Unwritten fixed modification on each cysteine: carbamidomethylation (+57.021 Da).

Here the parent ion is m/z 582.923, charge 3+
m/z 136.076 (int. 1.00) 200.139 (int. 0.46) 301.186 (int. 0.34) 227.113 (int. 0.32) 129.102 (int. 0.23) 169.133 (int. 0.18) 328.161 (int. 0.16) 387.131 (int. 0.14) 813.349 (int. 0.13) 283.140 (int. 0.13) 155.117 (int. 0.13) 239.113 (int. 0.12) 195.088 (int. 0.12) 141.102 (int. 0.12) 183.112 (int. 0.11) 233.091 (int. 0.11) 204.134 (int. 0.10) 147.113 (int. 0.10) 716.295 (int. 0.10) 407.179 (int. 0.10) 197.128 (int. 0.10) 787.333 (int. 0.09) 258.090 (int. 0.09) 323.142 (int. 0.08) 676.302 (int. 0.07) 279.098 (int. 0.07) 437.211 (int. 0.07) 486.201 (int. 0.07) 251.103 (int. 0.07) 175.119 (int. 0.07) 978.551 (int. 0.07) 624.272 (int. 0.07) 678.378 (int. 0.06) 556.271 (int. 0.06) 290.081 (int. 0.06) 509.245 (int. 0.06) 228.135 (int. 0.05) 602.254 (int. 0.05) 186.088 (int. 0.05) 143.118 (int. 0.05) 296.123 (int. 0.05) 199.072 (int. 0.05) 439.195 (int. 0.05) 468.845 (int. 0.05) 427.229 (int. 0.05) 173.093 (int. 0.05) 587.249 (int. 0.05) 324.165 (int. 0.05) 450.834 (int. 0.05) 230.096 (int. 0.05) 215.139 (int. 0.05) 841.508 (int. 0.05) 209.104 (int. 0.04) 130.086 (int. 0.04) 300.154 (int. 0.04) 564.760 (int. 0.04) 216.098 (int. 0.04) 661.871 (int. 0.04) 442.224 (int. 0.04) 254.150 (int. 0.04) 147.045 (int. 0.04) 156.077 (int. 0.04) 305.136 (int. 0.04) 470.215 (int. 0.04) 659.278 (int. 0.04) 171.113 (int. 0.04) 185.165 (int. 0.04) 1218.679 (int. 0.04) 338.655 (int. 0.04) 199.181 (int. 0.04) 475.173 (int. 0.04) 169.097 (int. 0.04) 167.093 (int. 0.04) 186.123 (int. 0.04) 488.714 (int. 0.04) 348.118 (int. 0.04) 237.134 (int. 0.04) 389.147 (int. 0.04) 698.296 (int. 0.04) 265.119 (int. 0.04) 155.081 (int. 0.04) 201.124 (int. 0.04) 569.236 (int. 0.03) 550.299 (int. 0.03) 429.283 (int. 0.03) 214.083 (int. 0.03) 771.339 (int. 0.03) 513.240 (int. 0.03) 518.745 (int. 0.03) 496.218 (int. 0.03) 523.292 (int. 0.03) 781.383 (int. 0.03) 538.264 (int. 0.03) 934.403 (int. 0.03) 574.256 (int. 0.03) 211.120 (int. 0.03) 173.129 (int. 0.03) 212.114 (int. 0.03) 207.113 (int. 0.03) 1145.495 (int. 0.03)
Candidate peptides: {"YDSVHGQFPCEVTHA": "99%"}
Molecular formula: C76H107N21O25S; Monoisotopic mass: 1745.7468 Da; Backbone bonds with an ion: 10 of 14; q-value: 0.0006; Species: Plasmodium falciparum; Neutral mass: 1745.747 Da; Termini: one end was not made by the enzyme
Ion assignments:
y2: 227.11
y3: 328.16
y4: 427.23
y5: 556.27
y6: 716.30
y7: 813.35
y7++: 407.18
y10: 1145.50
b2: 279.10
b5: 602.25
b6: 659.28
b7: 787.33
b8: 934.40
y2-H2O: 209.10
y5-H2O: 538.26
y6-H2O: 698.30
b3-H2O: 348.12
b10-H2O++: 587.25
a2: 251.10
a5: 574.26
int. SVH: 324.17
int. PCE: 387.13
int. CEV: 389.15
int. DSVH: 439.20
int. HGQF: 470.22
int. PCEV: 486.20
imm(Y): 136.08

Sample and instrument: Sample origin: Plasmodium falciparum 3D7. Peptides were generated by digestion with trypsin. Data were collected with HCD fragmentation on Q Exactive HF.